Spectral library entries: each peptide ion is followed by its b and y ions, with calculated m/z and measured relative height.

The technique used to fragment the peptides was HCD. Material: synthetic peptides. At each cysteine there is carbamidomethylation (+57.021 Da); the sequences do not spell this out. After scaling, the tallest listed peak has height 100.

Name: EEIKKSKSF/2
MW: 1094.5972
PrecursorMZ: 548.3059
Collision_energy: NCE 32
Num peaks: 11
166.086 52 y1
253.118 83 y2
259.092 100 b2
419.263 54 y7^2
422.250 28 b7^2
465.766 92 b8^2
468.245 32 y4
483.785 30 y8^2
596.340 88 y5
724.435 87 y6
837.519 32 y7

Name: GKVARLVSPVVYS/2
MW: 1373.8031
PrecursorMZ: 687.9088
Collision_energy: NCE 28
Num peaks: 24
106.050 1 y1
186.124 5 b2
269.113 49 y2
285.192 2 b3
356.229 1 b4
362.745 1 b7^2
368.182 5 y3
406.261 3 b8^2
454.787 16 b9^2
504.322 72 b10^2
512.330 2 b5
553.856 100 b11^2
564.303 7 y5
625.414 2 b6
635.388 32 b12^2
651.335 4 y6
724.483 14 b7
811.515 9 b8
908.568 1 b9
1007.636 28 b10
1019.588 1 y9
1090.625 2 y10
1106.704 42 b11
1189.694 2 y11

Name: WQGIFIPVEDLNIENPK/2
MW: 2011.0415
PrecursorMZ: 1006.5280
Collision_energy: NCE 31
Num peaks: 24
147.113 1 y1
244.166 8 y2
315.145 36 b2
358.208 7 y3
372.167 39 b3
485.251 13 b4
487.251 8 y4
536.269 1 y9^2
600.335 5 y5
632.319 14 b5
634.330 5 y11^2
690.872 1 y12^2
714.378 6 y6
745.403 8 b6
827.462 8 y7
842.456 1 b7
942.489 5 y8
1071.532 4 y9
1170.600 3 y10
1267.653 100 y11
1380.737 11 y12
1527.805 11 y13
1640.889 1 y14
1697.911 4 y15

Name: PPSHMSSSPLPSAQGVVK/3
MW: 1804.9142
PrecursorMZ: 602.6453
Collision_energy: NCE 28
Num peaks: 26
147.113 2 y1
246.181 2 y2
275.626 1 b5^2
319.142 2 b6^2
362.658 3 b7^2
393.229 62 y8^2
402.271 3 y4
406.174 11 b8^2
419.204 2 b4
454.700 16 b9^2
498.298 1 y10^2
511.242 5 b10^2
530.330 2 y5
550.244 2 b5
559.769 1 b11^2
601.367 6 y6
637.276 3 b6
688.399 15 y7
724.308 2 b7
731.343 1 b15^2
785.452 100 y8
811.340 33 b8
898.536 3 y9
908.393 1 b9
995.588 3 y10
1021.477 26 b10

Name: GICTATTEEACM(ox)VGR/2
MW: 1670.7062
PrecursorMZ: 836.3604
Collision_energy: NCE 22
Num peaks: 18
171.113 8 b2
175.119 7 y1
232.140 61 y2
331.143 14 b3
432.191 11 b4
503.228 29 b5
604.276 8 b6
638.275 37 y5
709.312 31 y6
751.308 79 y13^2
838.355 45 y7
967.397 39 y8
1034.446 8 b10
1068.445 59 y9
1169.493 100 y10
1240.530 39 y11
1341.577 38 y12
1440.580 31 b13

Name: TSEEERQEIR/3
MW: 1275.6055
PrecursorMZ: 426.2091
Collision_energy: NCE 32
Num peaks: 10
175.119 19 y1
189.087 12 b2
288.203 14 y2
318.130 2 b3
351.206 11 y5^2
415.728 27 y6^2
417.246 4 y3
480.249 30 y7^2
544.770 67 y8^2
588.286 100 y9^2

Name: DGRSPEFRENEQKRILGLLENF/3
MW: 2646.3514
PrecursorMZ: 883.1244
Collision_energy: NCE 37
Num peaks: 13
166.086 86 y1
280.129 31 y2
329.157 40 b3
416.189 22 b4
473.230 21 b8^2
537.752 12 b9^2
642.284 63 b6
659.295 22 b11^2
723.324 12 b12^2
930.010 12 y15^2
1003.545 100 y16^2
1116.592 16 y18^2
1160.108 25 y19^2

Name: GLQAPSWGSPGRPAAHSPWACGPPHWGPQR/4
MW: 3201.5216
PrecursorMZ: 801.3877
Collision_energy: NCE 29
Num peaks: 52
171.113 21 b2
175.119 4 y1
299.171 69 b3
370.208 25 b4
390.699 1 y6^2
400.230 2 y3
439.225 1 y7^2
457.252 10 y4
467.261 1 b5
487.751 7 y8^2
515.910 1 y13^3
516.262 2 y9^2
553.278 1 b17^3
554.293 1 b6
590.607 2 y15^3
596.277 5 y10^2
631.796 1 y11^2
643.331 7 y5
670.316 1 y18^3
671.334 1 b20^3
722.350 3 y19^3
724.836 1 y12^2
740.373 2 b7
741.357 2 y20^3
773.362 26 y13^2
773.708 10 y21^3
780.390 3 y6
797.394 5 b8
802.719 5 y22^3
808.387 1 b24^3
816.878 9 y14^2
821.726 20 y23^3
877.443 4 y7
883.753 13 y24^3
884.426 12 b9
885.408 3 y15^2
912.763 10 y25^3
945.114 100 y26^3
968.793 25 y27^3
974.495 7 y8
1004.971 3 y18^2
1011.479 3 y28^3
1031.517 5 y9
1160.059 4 y21^2
1191.548 6 y10
1203.575 1 y22^2
1232.085 4 y23^2
1262.585 4 y11
1325.125 2 y24^2
1368.641 2 y25^2
1448.664 1 y12
1545.717 3 y13

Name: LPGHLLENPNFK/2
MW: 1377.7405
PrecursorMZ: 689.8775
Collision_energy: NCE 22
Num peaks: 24
147.113 9 y1
211.144 8 b2
268.166 1 b3
294.181 9 y2
405.224 20 b4
505.277 16 y4
518.309 24 b5
543.291 6 b10^2
556.298 21 y9^2
584.809 41 y10^2
616.825 14 b11^2
619.320 20 y5
631.393 13 b6
633.336 100 y11^2
748.362 15 y6
760.435 14 b7
861.446 28 y7
874.478 16 b8
971.531 2 b9
974.531 23 y8
1085.574 6 b10
1111.589 2 y9
1168.611 13 y10
1232.642 8 b11

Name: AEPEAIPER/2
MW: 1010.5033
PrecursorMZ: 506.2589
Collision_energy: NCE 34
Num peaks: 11
175.119 17 y1
201.087 16 b2
298.140 38 b3
304.162 1 y2
401.214 62 y3
406.219 87 y7^2
498.219 1 b5
514.298 18 y4
585.336 100 y5
714.378 66 y6
811.431 60 y7